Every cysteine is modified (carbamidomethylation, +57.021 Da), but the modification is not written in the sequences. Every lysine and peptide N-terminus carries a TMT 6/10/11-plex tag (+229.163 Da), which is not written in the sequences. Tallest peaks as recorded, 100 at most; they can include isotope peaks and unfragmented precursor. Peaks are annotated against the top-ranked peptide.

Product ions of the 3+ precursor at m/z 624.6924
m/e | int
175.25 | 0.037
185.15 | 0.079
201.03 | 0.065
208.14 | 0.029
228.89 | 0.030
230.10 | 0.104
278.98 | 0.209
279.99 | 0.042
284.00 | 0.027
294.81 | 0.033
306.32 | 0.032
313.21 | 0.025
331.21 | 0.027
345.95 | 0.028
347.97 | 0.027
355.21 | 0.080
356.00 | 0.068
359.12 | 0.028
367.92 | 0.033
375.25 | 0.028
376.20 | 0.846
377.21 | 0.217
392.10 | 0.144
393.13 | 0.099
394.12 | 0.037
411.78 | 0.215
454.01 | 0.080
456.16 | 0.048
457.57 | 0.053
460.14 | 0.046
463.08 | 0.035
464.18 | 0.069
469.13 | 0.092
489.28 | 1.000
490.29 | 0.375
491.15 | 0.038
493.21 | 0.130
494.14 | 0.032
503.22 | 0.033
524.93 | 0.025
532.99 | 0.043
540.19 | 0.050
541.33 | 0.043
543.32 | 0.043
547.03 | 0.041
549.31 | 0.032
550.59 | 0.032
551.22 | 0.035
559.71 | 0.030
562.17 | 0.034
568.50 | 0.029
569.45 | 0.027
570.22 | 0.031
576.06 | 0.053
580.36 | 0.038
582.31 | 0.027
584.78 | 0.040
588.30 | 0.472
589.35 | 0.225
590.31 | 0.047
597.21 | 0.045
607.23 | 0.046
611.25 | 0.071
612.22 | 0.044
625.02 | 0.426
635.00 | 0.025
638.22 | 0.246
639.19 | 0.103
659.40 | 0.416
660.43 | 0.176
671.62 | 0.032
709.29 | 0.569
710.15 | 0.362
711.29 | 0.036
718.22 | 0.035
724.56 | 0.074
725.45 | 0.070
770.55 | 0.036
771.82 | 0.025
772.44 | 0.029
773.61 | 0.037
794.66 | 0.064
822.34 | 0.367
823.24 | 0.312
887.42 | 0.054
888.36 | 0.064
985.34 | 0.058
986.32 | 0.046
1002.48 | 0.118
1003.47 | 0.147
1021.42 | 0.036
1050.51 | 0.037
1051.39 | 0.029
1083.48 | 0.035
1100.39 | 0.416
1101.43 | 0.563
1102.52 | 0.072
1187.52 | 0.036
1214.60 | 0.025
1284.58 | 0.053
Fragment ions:
y1	376.20
y1 M+1	377.21
b6++	411.78
b2	454.01
b3-H3PO4	469.13
y2	489.28
y2 M+1	490.29
b7++	493.21
b4-H3PO4	540.19
y8++	582.31
y3	588.30
y3 M+1	589.35
b9++	607.23
b5-H3PO4	611.25
b4	638.22
b4 M+1	639.19
y4	659.40
y4 M+1	660.43
b5	709.29
y5	772.44
b6	822.34
b7	985.34
b7 M+1	986.32
b8-H3PO4	1002.48
y7	1050.51
y7 M+1	1051.39
b8	1100.39
b10	1284.58
First choice: GS[Phospho]LAALYDLAVLK
Match probability: 99%
Calculated monoisotopic mass: 1871.0575 Da; Matched intensity: 57%; Cleavages seen: 10 of 12; Protein: Nuclear factor related to kappa-B-binding protein (NFRKB, Q6P4R8); Residues: 297-309

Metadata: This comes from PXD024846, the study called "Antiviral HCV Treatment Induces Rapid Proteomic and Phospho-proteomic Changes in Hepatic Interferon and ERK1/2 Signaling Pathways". The sample was sourced from Homo sapiens. The instrument was Orbitrap Fusion. Fragment tolerance: 0.5 m/z.